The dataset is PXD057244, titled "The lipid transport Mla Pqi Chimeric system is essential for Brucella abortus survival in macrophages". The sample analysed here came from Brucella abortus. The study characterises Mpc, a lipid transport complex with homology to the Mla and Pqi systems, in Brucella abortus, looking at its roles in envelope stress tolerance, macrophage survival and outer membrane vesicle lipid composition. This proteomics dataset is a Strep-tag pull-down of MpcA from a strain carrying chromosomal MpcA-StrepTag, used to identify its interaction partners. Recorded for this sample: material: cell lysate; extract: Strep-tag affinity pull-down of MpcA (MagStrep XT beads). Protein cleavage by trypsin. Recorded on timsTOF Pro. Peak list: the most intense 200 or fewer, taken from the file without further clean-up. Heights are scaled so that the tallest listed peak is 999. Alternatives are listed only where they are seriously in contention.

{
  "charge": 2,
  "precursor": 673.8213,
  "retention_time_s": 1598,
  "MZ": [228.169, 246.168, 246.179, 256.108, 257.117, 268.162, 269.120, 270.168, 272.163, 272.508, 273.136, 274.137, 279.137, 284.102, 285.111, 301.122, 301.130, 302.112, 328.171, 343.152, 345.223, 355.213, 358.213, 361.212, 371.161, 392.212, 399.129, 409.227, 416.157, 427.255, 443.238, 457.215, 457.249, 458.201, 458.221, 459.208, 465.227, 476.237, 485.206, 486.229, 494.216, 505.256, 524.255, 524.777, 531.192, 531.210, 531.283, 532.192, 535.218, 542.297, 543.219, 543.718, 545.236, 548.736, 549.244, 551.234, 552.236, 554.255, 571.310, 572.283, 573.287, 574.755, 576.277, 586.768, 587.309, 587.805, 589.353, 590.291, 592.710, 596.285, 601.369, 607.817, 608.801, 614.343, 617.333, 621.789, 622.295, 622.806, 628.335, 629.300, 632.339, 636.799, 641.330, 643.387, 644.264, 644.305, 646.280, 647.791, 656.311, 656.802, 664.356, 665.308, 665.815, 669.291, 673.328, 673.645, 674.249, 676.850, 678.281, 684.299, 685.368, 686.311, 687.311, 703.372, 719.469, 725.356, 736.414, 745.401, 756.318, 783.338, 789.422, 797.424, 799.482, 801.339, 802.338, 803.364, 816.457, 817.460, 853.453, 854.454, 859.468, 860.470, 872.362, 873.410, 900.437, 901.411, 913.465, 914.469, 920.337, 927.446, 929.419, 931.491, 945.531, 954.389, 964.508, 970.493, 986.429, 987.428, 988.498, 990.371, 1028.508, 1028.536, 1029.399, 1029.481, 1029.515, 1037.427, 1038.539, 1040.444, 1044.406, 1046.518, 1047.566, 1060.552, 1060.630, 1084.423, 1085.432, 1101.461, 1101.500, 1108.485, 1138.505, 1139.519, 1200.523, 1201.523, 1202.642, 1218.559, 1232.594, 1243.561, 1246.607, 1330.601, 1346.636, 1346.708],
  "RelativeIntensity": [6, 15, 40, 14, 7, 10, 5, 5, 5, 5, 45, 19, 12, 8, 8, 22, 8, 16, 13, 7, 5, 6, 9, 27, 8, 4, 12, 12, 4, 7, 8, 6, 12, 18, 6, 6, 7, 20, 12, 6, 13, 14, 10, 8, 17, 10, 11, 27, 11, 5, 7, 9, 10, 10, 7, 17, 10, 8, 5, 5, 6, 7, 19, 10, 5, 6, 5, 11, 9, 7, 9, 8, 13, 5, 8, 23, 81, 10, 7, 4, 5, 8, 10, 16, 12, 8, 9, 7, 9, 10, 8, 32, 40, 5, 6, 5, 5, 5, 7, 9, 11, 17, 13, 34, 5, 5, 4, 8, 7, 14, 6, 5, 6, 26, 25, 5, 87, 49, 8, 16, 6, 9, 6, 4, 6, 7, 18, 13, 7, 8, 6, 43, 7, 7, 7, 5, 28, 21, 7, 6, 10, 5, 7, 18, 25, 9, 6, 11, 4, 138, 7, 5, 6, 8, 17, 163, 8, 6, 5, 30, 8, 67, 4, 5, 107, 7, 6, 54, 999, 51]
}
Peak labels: 228.169 y2-H2O, 246.179 y2, 273.136 a2, 274.137 a2 iso1, 284.102 b2-NH3, 301.130 b2, 361.212 y3, 399.129 b3-NH3, 416.157 b3, 457.249 y8-H2O++, 458.201 int(ARDD), 458.221 y4-H2O, 459.208 int(ARDD) iso1, 476.237 y4, 485.206 b8-NH3++, 486.229 int(RDDV), 531.192 b4, 551.234 b9++, 632.339 y5, 644.264 b5, 665.308 precursor-NH3++, 665.815 precursor-NH3++ iso1, 685.368 y6-H2O, 703.372 y6, 816.457 y7, 817.460 y7 iso1, 913.465 y8-H2O, 914.469 y8-H2O iso1, 931.491 y8, 986.429 b8, 987.428 b8 iso1, 1028.508 y9-H2O, 1029.481 y9-NH3, 1046.518 y9, 1084.423 b9-NH3, 1101.461 b9, 1200.523 b10, 1232.594 y10, 1346.636 precursor
Proposed sequence: NWDDLARDDVK
How sure: 0.99
PTMs: none | Error: +1.3 ppm | Backbone bonds with an ion: 10 of 10 | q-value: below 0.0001 | Protein match: Hypothetical sulfate ABC transporter, sulfate-binding protein (BruAb1_1330, Q57CH1) | Residues: 134-144 | Protein's organism: Brucella abortus